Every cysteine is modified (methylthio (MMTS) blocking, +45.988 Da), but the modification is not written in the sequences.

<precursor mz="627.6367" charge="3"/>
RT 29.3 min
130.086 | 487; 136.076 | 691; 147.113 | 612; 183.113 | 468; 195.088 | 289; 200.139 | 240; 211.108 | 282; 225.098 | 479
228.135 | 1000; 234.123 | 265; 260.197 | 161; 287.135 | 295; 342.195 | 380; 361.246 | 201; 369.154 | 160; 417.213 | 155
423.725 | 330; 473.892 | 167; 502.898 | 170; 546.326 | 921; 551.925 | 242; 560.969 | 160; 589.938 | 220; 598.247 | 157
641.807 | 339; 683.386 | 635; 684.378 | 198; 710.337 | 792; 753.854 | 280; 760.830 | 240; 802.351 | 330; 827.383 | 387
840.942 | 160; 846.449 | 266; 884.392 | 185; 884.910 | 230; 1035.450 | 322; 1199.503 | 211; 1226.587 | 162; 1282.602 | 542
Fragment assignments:
y1-NH3	130.09
immonium Y	136.08
y1	147.11
int. HG	195.09
a2	200.14
b2-NH3	211.11
int. SH	225.10
b2	228.14
y2	260.20
int. GQT	287.14
y6++	342.20
y3	361.25
int. SHGS	369.15
y7++	423.73
y5	546.33
y14+++	551.93
y15+++	589.94
y11++	641.81
y6	683.39
y12++	710.34
y13++	753.85
b13++	760.83
b14-H2O++	802.35
y14++	827.38
y7	846.45
b9	1035.45
y11	1282.60
Rank 1: LNFSHGSYEYHGQTIK
Confidence: very strong, 99%
Elemental formula: C85H121N23O26; Mass error: +1.6 ppm; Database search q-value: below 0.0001

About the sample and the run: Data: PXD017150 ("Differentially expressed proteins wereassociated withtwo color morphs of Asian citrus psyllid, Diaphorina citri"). organism=Diaphorina citri. The proteins were cleaved with trypsin. Note that the instrument was Q Exactive.